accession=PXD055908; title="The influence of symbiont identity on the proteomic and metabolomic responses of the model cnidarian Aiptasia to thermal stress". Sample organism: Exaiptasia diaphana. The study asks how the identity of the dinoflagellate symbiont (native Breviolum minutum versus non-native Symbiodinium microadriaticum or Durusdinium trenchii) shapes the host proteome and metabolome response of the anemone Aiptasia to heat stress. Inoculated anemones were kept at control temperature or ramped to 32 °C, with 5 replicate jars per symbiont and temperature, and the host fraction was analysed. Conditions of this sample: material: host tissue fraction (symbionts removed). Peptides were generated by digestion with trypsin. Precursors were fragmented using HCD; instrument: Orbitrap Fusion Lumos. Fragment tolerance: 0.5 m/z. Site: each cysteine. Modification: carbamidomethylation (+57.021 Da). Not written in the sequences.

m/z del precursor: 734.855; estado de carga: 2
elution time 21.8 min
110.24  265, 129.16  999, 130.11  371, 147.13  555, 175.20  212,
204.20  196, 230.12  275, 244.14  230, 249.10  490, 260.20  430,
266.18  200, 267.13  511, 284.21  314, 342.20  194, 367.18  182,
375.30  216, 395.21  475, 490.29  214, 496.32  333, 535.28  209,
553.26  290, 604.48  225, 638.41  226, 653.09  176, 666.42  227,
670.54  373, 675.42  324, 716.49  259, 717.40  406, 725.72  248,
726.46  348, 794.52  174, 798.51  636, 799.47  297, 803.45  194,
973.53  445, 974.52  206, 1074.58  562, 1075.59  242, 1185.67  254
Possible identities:
1. (ac)-SHQTGIQANDDLK	99%
Modified residues: acetylation on the N-terminus | Elemental formula: C60H97N19O24 | Monoisotopic mass: 1467.6954 Da | Intensity explained: 67% | Bond coverage: 12 of 12 | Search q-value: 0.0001 | Protein match: Twinfilin (A0A913XZK1) | Residues: 2-14 | Residues the ladder does not order: none
Peak labels:
| m/z | ion |
|---|---|
| 110.24 | immonium H |
| 129.16 | y1-H2O |
| 147.13 | y1 |
| 249.10 | b2-H2O |
| 260.20 | y2 |
| 267.13 | b2 |
| 367.18 | a3 |
| 375.30 | y3 |
| 395.21 | b3 |
| 490.29 | y4 |
| 496.32 | b4 |
| 535.28 | b5-H2O |
| 553.26 | b5 |
| 604.48 | y5 |
| 666.42 | b6 |
| 670.54 | y12++ |
| 675.42 | y6 |
| 725.72 | parent-H2O++ |
| 794.52 | b7 |
| 803.45 | y7 |
| 973.53 | y9 |
| 974.52 | y9 isotope |
| 1074.58 | y10 |
| 1075.59 | y10 isotope |
| 1185.67 | y11-NH3 |